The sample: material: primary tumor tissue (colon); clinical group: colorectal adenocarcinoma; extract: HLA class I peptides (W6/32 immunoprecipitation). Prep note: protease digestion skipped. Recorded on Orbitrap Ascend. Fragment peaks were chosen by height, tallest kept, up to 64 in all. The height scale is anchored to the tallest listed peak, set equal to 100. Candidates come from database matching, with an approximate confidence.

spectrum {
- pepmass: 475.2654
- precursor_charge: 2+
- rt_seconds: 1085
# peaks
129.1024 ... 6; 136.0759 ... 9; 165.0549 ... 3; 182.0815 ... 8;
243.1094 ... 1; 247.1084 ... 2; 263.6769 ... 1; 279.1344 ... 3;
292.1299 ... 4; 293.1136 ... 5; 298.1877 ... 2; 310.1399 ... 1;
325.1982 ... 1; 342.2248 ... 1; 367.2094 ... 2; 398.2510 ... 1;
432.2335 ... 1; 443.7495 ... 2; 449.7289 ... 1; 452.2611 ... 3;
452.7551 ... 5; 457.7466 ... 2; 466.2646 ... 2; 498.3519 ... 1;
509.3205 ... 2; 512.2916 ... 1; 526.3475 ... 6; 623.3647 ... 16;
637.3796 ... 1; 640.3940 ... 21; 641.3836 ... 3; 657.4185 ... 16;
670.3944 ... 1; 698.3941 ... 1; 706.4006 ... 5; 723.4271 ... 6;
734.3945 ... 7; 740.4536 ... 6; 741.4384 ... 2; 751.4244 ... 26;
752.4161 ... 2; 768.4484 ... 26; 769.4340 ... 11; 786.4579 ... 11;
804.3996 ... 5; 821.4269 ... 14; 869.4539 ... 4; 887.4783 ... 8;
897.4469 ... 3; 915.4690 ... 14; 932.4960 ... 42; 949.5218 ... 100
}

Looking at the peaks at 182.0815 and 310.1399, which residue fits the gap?
Measured gap 128.0584 versus residue mass 128.0586: a match to glutamine (Q).

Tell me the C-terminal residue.
That is tyrosine (Y).

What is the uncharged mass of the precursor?
M = (m/z − 1.00728) × 2 = 948.516 Da.

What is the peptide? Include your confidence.
1. KGRLANQY: 99%

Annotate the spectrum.
immonium Y (136.08), y1 (182.08), b5^2 (263.68), y2-H2O (292.13), y2-NH3 (293.11), y2 (310.14), b3-NH3 (325.20), b3 (342.22), int GRLA (398.25), parent-H2O^2 (466.26), a5 (498.35), b5-NH3 (509.32), b5 (526.35), b6-NH3 (623.36), b6 (640.39), a7 (740.45), b7-NH3 (751.42), b7 (768.45), y7-NH3 (804.40), y7 (821.43), parent (949.52)

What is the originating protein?
Eukaryotic elongation factor 2 kinase (EEF2K, O00418), residues 705 to 712.